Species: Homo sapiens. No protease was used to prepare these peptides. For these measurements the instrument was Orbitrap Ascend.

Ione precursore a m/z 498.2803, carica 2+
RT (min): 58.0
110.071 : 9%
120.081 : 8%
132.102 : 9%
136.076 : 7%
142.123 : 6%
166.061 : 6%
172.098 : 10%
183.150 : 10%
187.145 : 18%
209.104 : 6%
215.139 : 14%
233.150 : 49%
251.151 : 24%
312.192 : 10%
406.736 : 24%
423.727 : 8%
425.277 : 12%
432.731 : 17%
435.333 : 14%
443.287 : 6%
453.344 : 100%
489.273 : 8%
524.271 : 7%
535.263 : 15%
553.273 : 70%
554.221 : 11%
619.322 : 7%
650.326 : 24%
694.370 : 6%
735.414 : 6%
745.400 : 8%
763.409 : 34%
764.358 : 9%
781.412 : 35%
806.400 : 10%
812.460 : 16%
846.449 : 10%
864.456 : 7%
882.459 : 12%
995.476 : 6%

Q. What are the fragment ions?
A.
b5	553.273
y2	233.150
b7	763.409
b6	650.326
b2	251.151
b8^2	432.731
b5-H2O	535.263
y2-H2O	215.139
y8	882.459
y4-H2O	425.277
PLT internal	312.192
b8-H2O	846.449
imm(H)	110.071
y1	132.102
prec-H2O^2	489.273
b8-H2O^2	423.727
y7	745.400
b8	864.456
a7	735.414
y4	443.287

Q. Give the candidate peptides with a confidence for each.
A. IHSSQPLTL
Probability correct: 0.99

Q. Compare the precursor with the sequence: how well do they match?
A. Calculated m/z 498.2796 implies an error of +1.3 ppm.

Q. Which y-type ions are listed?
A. y1, y2, y4, y7 and y8.

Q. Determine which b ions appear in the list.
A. b2, b5, b6, b7 and b8.